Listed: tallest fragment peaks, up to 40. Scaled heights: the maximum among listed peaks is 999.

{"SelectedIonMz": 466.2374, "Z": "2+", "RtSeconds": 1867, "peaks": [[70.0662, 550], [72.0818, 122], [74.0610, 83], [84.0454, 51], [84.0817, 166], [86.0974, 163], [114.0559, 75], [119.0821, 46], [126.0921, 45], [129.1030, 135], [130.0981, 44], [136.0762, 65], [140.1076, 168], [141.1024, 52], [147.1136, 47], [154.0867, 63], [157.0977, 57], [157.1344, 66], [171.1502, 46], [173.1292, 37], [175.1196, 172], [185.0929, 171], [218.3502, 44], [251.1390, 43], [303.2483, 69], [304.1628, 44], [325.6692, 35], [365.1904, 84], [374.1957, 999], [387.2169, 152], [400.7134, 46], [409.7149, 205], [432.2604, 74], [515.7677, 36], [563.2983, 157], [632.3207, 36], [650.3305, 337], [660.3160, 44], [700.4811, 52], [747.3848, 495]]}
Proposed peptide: [Acetyl]-AAPSMKER
How sure: high
Not ruled out: none
Modified residues: acetylation on the N-terminus | Molecular formula: C38H66N12O13S | Intensity explained: 70% | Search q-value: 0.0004 | Protein match: Cytochrome c oxidase assembly factor 6 homolog (COA6, Q5JTJ3) | Location: 48-55 | Organism: Homo sapiens | Neutral mass: 930.460 Da | Residues whose order the peaks leave open: none
Peak labels:
374.1957: y6^2
70.0662: P immonium
747.3848: y6
650.3305: y5
409.7149: y7^2
175.1196: y1
185.0929: b2
84.0817: K-NH3 immonium
563.2983: y4
365.1904: y6-H2O^2
114.0559: b1
432.2604: y3
157.0977: a2
84.0454: E-H2O immonium
400.7134: y7-H2O^2
304.1628: y2
632.3207: y5-H2O
325.6692: y5^2

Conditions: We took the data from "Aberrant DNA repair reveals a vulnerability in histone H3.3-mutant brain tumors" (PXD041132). Origin (species): Homo sapiens. The sample: strain: U2OS; material: cells (histone gel bands from total extract). Digestion: trypsin. Instrument: Q Exactive HF (fragmentation by HCD).